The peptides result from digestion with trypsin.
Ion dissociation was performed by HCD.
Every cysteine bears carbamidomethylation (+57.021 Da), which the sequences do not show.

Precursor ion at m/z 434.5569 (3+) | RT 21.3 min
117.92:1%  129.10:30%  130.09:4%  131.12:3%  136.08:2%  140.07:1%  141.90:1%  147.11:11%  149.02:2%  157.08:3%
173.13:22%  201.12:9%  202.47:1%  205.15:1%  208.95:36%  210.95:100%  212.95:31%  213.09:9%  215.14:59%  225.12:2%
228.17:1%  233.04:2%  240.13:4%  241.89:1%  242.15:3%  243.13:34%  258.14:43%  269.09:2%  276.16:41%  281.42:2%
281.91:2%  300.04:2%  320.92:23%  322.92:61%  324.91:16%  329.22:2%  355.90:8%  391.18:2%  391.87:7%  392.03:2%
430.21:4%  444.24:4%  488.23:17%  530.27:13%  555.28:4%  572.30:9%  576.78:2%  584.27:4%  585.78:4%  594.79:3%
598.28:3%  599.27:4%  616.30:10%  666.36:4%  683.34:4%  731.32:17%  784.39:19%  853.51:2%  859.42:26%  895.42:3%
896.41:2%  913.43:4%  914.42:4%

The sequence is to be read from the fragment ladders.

Taking the precursor at m/z 434.5569 with its charge of 3+, we get a neutral mass of 1300.649 Da.

y ions, from the C-terminus, starting at water plus a proton (19.018):
y1 147.11: +128.09 = K
y2 276.16: +129.05 = E
y3 391.18: +115.02 = D
y4 488.23: +97.05 = P
y5 616.30: +128.07 = Q
y6 731.32: +115.02 = D
y7 859.42: +128.10 = K
Last y ion to MH+: 442.24 = a gap, not read here

What the steps support is [442.24 Da]KDQPDEK; they leave the rest open.

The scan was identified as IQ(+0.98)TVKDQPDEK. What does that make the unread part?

- IQ(+0.98)TV: calculated 442.243, observed 442.24
Total: 1300.651 Da calculated, 1300.649 Da from the precursor.

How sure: confident
Ion assignments:
129.10 → y1-H2O
130.09 → y1-NH3
147.11 → y1
215.14 → a2
225.12 → b2-H2O
243.13 → b2
258.14 → y2-H2O
276.16 → y2
329.22 → int TVK
391.18 → y3
430.21 → y7²⁺
444.24 → int TVKD
488.23 → y4
530.27 → y9²⁺
585.78 → y10-H2O²⁺
594.79 → y10²⁺
598.28 → y5-H2O
599.27 → y5-NH3
616.30 → y5
731.32 → y6
859.42 → y7